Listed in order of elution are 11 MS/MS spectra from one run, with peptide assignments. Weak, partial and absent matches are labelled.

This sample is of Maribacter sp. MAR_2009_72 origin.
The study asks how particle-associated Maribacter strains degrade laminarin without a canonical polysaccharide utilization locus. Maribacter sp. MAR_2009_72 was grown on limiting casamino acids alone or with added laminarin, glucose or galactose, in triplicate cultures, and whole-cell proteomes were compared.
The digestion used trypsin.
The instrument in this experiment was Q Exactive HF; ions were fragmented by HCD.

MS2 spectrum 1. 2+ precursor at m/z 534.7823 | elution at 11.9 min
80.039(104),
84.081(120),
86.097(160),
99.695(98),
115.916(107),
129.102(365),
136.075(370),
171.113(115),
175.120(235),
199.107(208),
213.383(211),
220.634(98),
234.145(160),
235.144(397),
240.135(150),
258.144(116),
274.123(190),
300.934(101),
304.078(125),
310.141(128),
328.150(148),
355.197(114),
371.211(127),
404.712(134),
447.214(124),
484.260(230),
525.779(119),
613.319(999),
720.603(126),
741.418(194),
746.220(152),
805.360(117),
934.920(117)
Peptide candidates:
#1 TPEKPGFHR [85%]
Interpreted peaks: 613.319 [y5], 175.120 [y1], 484.260 [y8²⁺], 199.107 [b2], 741.418 [y6], 328.150 [b3], 310.141 [b3-H2O], 371.211 [y6²⁺], 84.081 [Imm-K-NH3], 525.779 [prec-H2O²⁺], 171.113 [a2], 355.197 [internal-PEK]

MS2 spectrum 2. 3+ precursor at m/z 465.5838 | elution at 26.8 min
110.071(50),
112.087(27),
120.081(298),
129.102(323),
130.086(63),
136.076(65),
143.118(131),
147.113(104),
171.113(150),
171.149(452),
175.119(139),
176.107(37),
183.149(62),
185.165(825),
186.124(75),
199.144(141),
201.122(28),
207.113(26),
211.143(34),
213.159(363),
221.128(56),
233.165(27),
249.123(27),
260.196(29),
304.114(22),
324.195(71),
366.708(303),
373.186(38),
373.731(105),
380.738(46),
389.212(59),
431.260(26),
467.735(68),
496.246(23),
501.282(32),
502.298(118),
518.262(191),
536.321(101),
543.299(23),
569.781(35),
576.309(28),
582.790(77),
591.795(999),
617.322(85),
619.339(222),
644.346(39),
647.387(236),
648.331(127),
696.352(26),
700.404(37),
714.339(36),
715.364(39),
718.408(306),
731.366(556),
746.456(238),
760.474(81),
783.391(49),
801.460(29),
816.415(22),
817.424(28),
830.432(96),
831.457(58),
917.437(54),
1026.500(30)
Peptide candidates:
#1 VIFTSDATTQRR [95%]
Interpreted peaks: 591.795 [y10²⁺], 185.165 [a2], 213.159 [b2], 366.708 [y6²⁺], 120.081 [Imm-F], 518.262 [y9²⁺], 175.119 [y1], 648.331 [y11²⁺], 582.790 [y10-H2O²⁺], 467.735 [y8²⁺], 221.128 [internal-FT-CO], 917.437 [y8-NH3], 644.346 [y5-NH3], 249.123 [internal-FT], 112.087 [Imm-R-NH3], 543.299 [y4-NH3], 304.114 [internal-TSD]

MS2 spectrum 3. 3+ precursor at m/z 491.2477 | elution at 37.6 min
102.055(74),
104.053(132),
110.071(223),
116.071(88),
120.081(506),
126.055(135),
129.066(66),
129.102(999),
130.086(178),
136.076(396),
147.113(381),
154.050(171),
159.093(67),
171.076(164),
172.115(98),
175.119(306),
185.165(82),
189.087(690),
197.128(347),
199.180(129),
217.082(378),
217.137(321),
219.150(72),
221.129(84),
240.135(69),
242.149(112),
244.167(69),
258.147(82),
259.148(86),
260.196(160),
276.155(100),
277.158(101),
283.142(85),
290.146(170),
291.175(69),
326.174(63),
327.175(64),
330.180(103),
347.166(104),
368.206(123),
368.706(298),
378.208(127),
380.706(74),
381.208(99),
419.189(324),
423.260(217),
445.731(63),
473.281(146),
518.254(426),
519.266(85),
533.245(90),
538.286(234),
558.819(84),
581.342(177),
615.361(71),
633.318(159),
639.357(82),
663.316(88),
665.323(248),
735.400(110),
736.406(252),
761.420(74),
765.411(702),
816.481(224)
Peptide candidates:
#1 QIKDGYTFVEDR via the M+1 peak [85%]
Interpreted peaks: 120.081 [Imm-F], 518.254 [y4], 136.076 [Imm-Y], 419.189 [y3], 175.119 [y1], 665.323 [y5], 290.146 [y2], 242.149 [b2], 663.316 [y11-NH3²⁺], 102.055 [Imm-E]

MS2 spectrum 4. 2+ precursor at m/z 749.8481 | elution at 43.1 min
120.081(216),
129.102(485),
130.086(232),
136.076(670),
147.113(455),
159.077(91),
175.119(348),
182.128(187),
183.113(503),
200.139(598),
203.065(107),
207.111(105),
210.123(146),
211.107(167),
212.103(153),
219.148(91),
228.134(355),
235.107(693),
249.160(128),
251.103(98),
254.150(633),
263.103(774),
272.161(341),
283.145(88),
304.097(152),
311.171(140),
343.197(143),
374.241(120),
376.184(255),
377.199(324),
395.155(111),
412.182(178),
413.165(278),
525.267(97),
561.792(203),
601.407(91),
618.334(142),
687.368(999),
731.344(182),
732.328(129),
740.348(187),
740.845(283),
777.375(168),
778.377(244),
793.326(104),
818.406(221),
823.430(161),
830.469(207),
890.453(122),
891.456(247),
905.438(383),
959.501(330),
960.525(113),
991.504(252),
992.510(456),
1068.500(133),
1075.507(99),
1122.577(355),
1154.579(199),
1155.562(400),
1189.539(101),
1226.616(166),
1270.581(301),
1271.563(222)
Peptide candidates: unidentified

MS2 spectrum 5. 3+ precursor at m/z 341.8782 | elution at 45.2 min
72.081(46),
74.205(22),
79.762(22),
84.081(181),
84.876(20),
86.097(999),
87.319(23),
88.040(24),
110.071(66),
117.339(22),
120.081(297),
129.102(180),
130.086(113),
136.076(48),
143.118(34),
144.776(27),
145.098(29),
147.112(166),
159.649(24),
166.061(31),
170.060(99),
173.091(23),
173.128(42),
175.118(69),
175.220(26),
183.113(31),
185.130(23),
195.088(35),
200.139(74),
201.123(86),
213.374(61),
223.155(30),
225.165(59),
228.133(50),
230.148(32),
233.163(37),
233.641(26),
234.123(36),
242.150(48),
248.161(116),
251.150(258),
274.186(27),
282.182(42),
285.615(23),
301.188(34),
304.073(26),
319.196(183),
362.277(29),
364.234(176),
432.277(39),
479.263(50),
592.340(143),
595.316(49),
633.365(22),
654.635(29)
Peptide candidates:
#1 LHILDIATK [95%]
Interpreted peaks: 86.097 [Imm-L/I], 251.150 [b2], 319.196 [y3], 84.081 [Imm-K-NH3], 129.102 [y1-H2O], 364.234 [b3], 147.112 [y1], 592.340 [b5], 248.161 [y2], 130.086 [y1-NH3], 110.071 [Imm-H], 479.263 [internal-HILD], 432.277 [y4], 301.188 [y3-H2O], 230.148 [y2-H2O], 223.155 [a2], 145.098 [internal-AT-CO], 88.040 [Imm-D], 173.091 [internal-AT], 185.130 [internal-IA]

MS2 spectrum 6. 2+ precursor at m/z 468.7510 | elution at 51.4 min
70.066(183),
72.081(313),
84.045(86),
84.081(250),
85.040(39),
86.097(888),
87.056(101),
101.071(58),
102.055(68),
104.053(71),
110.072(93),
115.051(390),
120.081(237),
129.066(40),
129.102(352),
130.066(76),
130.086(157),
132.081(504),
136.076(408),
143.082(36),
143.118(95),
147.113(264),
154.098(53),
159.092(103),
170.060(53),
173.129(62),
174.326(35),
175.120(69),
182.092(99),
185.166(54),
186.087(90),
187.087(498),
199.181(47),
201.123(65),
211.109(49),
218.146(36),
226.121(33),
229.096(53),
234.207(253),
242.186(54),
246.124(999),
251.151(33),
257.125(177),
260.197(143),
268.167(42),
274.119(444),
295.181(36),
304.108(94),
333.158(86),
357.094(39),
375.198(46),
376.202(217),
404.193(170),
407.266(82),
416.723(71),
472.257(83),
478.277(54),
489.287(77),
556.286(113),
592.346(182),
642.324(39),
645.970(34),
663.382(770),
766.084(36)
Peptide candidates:
#1 SWAANFLK [80%]
Interpreted peaks: 246.124 [a2], 86.097 [Imm-L/I], 663.382 [y6], 274.119 [b2], 129.102 [y1-H2O], 147.113 [y1], 84.081 [Imm-K-NH3], 120.081 [Imm-F], 592.346 [y5], 257.125 [internal-AAN], 404.193 [internal-AANF], 130.086 [y1-NH3], 260.197 [y2], 159.092 [Imm-W], 87.056 [Imm-N], 186.087 [internal-AN], 333.158 [internal-ANF], 407.266 [y3], 416.723 [y7-NH3²⁺], 242.186 [y2-H2O], 143.082 [internal-AA]

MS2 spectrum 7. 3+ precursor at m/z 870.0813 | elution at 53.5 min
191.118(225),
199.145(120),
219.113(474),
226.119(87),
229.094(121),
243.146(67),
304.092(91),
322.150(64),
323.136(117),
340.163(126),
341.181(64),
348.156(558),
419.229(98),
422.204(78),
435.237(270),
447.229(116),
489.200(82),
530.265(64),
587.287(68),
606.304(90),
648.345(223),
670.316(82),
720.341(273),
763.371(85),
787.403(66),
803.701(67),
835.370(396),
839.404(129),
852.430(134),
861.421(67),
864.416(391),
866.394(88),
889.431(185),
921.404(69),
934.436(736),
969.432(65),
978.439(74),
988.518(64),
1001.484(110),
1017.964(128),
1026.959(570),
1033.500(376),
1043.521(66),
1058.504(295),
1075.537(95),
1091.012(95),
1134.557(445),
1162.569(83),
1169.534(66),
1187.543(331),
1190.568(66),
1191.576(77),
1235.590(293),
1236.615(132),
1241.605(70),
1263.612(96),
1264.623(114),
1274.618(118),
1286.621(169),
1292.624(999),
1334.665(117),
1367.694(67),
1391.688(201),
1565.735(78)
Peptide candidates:
#1 VVNNKPDFEFMVEGHTDNVPYR via the M+1 peak [90%]
Interpreted peaks: 1026.959 [y17²⁺], 864.416 [y7], 1187.543 [y10], 1058.504 [y9], 435.237 [y3], 648.345 [y5], 1286.621 [y11], 1017.964 [y17-H2O²⁺], 199.145 [b2], 1001.484 [y8], 1091.012 [y18²⁺], 763.371 [y6], 489.200 [internal-PDFE], 1191.576 [b10 13C], 978.439 [y16²⁺], 587.287 [b10-NH3²⁺], 803.701 [y20³⁺], 1190.568 [b10], 1043.521 [b9], 1169.534 [y10-H2O], 969.432 [y16-H2O²⁺], 341.181 [internal-KPD]
Likely interfering peptide: FAEVGTTVVDNSSAWR, 2+, precursor 869.92. Ions: 219.113 [b2], 348.156 [b3], 606.304 [y5], 720.341 [y6], 835.370 [y7], 934.436 [y8], 1134.557 [y10], 1292.624 [y12], 1391.688 [y13]

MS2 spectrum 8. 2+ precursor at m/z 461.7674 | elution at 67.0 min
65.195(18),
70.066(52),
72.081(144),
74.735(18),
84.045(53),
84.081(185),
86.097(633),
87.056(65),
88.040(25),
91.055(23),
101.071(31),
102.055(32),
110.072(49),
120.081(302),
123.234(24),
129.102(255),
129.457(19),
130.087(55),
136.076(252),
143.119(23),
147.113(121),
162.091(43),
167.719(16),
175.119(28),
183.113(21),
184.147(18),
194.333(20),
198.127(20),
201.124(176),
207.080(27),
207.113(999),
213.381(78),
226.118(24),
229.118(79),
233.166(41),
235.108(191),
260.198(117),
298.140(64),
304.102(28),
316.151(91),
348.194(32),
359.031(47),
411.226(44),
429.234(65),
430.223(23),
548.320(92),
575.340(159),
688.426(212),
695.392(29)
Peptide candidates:
#1 SFIISIDK [25%]
Interpreted peaks: 207.113 [a2], 86.097 [Imm-L/I], 120.081 [Imm-F], 129.102 [y1-H2O], 688.426 [y6], 235.108 [b2], 84.081 [Imm-K-NH3], 201.124 [internal-IS], 575.340 [y5], 147.113 [y1], 316.151 [internal-SID], 229.118 [internal-ID], 429.234 [internal-ISID], 298.140 [internal-SID-H2O], 130.087 [y1-NH3], 348.194 [b3], 88.040 [Imm-D], 183.113 [internal-IS-H2O]

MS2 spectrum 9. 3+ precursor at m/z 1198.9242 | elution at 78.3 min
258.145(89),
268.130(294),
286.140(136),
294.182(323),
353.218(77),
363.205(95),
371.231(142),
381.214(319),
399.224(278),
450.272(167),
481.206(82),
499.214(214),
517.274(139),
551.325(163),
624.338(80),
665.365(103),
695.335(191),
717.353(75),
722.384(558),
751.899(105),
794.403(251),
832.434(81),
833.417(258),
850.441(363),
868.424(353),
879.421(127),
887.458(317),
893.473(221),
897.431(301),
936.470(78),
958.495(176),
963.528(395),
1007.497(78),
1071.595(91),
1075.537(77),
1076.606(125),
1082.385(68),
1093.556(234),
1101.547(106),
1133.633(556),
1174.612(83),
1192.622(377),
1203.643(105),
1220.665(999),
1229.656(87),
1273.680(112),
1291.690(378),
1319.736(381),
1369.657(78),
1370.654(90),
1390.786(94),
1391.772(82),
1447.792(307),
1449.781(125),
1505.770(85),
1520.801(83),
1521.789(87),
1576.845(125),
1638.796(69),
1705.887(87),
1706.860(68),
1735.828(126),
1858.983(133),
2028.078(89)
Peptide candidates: no reliable match

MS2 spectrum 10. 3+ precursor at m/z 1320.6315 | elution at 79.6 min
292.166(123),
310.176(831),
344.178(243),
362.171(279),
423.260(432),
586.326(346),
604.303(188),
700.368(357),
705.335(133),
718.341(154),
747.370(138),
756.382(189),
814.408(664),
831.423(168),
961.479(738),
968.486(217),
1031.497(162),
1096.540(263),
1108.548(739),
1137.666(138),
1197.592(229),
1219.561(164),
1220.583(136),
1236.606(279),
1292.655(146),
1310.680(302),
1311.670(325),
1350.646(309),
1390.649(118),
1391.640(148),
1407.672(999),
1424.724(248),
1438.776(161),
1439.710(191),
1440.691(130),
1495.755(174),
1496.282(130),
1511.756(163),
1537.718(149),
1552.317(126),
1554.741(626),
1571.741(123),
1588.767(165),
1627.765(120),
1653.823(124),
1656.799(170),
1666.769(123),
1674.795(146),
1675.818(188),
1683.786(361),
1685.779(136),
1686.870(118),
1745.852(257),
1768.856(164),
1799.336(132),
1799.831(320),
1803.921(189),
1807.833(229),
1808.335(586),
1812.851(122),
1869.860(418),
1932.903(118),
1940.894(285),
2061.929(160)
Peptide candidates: no confident match

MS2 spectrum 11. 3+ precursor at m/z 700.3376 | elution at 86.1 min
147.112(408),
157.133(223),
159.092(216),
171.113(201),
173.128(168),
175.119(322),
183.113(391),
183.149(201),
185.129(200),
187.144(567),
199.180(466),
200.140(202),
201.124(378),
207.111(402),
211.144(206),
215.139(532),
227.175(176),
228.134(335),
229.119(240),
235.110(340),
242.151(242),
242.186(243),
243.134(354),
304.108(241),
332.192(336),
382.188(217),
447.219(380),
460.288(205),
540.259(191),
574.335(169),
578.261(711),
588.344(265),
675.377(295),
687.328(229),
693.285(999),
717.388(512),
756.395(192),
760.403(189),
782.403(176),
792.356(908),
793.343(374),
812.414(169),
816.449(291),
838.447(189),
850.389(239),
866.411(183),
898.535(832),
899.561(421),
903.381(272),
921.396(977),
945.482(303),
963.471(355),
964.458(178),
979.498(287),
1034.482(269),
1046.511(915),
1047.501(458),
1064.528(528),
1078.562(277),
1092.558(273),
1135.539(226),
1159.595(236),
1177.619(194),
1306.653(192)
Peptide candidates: no peptide assigned
A peptide near this m/z would explain some peaks: FSAPHFYLTIEVDMDNAK, 3+, precursor 700.00. Ions: 147.112 [y1], 235.110 [b2], 332.192 [y3], 447.219 [y4], 540.259 [b5], 578.261 [y5], 687.328 [b6], 693.285 [y6], 792.356 [y7], 850.389 [b7], 921.396 [y8], 963.471 [b8], 1034.482 [y9], 1306.653 [b11]